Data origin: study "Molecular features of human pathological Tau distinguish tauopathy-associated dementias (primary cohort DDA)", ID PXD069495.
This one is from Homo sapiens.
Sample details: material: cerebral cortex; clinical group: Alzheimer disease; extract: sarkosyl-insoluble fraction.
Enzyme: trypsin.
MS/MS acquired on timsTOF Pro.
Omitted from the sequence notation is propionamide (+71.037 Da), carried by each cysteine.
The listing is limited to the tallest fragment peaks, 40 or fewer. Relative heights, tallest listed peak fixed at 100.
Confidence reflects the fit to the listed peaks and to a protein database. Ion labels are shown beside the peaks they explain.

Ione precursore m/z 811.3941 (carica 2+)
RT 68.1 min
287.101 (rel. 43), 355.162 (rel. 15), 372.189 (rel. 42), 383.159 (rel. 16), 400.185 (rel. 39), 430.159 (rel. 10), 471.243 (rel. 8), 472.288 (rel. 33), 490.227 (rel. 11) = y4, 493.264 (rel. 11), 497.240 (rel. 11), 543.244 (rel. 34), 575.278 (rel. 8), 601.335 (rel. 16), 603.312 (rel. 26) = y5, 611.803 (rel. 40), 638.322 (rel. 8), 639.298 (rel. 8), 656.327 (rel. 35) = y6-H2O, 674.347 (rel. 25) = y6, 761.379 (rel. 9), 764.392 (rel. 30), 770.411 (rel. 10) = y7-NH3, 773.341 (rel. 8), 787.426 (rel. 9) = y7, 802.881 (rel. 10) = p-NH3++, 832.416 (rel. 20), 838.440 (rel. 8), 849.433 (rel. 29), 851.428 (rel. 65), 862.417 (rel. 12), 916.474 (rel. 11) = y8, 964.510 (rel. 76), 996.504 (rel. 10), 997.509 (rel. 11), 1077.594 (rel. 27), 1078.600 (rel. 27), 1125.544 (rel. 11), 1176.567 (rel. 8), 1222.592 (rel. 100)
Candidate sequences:
#1 MEASCLELALEGER - highly likely
Modifications: only the fixed ones; Monoisotopic mass: 1620.7487 Da; Bond coverage: 5 of 13; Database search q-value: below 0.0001; Measured neutral mass: 1620.774 Da; Stretches of unproven order: M1-L6, E11-R14
Probable co-eluting peptide: GQEDLILSYEPVTR, charge 2, m/z 810.42; its peaks: b4 430.159, y4 472.288, b5 543.244, y5 601.335, y6 764.392, y7 851.428, y8 964.510, y9 1077.594